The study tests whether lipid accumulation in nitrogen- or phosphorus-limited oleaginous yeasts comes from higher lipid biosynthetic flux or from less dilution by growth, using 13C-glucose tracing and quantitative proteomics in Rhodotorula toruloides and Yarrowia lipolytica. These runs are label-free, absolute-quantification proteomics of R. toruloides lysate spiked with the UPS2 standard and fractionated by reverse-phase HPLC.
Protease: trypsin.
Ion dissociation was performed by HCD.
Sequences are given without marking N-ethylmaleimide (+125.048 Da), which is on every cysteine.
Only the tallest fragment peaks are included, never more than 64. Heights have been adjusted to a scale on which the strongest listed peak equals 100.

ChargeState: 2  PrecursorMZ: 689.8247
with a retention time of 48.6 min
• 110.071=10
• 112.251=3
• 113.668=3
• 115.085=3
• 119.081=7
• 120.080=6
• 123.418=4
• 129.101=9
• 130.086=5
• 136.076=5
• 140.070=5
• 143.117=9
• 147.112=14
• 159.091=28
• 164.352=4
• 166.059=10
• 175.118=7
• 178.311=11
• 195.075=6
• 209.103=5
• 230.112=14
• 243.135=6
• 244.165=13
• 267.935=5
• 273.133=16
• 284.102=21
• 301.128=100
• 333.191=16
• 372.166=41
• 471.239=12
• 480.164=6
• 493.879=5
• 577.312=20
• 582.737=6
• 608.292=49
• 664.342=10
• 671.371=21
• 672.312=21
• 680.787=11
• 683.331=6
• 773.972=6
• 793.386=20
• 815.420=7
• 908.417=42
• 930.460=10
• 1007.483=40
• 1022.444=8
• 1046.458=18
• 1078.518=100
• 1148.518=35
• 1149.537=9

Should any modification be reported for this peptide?
No modification to report.

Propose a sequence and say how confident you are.
YHAVDESPFWK
Confidence: near certain

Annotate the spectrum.
110.07: imm. H, 120.08: imm. F, 129.10: y1-H2O, 130.09: y1-NH3, 136.08: imm. Y, 147.11: y1, 159.09: imm. W, 209.10: internal HA, 273.13: a2, 301.13: b2, 333.19: y2, 372.17: b3, 577.31: y4, 608.29: y10^2, 664.34: y5, 793.39: y6, 908.42: y7, 1007.48: y8, 1046.46: b9, 1078.52: y9

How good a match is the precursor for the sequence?
m/z calculated: 689.8250. Resulting error: -0.4 ppm.

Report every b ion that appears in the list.
b2, b3 and b9.

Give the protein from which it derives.
Sphingosine-1-phosphate phosphatase 1 (Rt10032_c04g1801, A0A511KED6, Rhodotorula toruloides), residues 497 to 507; the same sequence is also encoded elsewhere (other genes: 2).